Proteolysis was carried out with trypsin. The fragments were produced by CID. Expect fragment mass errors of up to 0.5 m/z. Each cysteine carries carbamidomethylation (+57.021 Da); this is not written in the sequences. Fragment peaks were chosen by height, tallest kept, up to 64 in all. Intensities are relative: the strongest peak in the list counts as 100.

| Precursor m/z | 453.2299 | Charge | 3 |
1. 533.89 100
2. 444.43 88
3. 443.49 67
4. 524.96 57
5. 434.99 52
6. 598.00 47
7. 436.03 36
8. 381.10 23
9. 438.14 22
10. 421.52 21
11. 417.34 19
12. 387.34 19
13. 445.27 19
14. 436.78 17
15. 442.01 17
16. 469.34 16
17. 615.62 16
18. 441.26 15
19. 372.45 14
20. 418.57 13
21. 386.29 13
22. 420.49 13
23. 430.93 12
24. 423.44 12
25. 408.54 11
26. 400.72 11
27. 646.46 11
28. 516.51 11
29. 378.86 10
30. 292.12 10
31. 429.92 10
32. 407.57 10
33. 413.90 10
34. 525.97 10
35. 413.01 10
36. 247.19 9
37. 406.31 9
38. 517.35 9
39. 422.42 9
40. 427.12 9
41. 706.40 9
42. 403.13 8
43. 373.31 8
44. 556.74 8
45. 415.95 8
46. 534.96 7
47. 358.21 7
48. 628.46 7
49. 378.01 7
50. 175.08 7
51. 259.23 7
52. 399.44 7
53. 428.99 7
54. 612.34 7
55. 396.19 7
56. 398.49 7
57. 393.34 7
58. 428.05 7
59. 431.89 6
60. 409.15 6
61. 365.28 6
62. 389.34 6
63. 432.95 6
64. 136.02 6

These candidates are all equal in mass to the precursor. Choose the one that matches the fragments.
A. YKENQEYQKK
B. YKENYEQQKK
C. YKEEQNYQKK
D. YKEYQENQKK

D
Count the b and y ions that match: 8 for A, 8 for B, 7 for C and 10 for D.

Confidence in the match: 99%
Peak annotations:
ion	m/z
b2	292.12
y3 or b3-H2O	403.13
b6 2+	421.52
y7 2+ or b7-H2O 2+	469.34
y8-H2O 2+	524.96
y8 2+	533.89
y9 2+	598.00
y5	646.46